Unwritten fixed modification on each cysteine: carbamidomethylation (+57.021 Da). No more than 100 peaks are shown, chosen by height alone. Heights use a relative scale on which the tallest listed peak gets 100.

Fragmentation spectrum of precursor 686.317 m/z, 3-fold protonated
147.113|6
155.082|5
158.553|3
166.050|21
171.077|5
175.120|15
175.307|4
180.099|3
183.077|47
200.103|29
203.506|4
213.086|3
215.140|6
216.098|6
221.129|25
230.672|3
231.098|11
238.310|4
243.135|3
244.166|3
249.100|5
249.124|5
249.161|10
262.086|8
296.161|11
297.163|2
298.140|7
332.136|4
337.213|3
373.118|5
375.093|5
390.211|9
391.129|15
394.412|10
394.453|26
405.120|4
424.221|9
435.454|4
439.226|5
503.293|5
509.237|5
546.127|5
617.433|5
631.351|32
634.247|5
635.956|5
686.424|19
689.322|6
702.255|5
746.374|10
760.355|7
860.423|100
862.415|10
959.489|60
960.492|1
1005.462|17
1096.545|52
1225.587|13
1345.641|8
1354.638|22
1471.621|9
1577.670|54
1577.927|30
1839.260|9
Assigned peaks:
175.12,y1 +R
390.21,y3 +QS
503.29,y4 +L
631.35,y5 +Q
746.37,y6 +D
860.42,y7 +N
959.49,y8 +V
1096.55,y9 +H
1225.59,y10 +E
1354.64,y11 +E
200.10,b2 +AQ
183.08,b2-NH3
332.14,a3
213.09,internal TE-H2O
215.14,internal EL-CO
216.10,internal QS
231.10,internal TE
243.14,internal EL
262.09,internal CT
373.12,internal CTE-H2O
391.13,internal CTE
509.24,internal LEEH
960.49,y8 iso1
Candidates, best first:
* AQCTELEEHVNDQLQSR (confident)
PTMs: only the fixed ones | Formula: C82H133N27O33S | Backbone bonds with an ion: 11 of 16 | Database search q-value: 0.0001 | Protein's organism: Schistosoma mansoni | Residues whose order the peaks leave open: A1-Q2, C3-L6, Q15-S16

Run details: Taxon: Schistosoma mansoni. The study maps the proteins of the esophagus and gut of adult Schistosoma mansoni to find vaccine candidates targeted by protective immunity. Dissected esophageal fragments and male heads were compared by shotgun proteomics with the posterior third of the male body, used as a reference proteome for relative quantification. Proteins were digested with trypsin.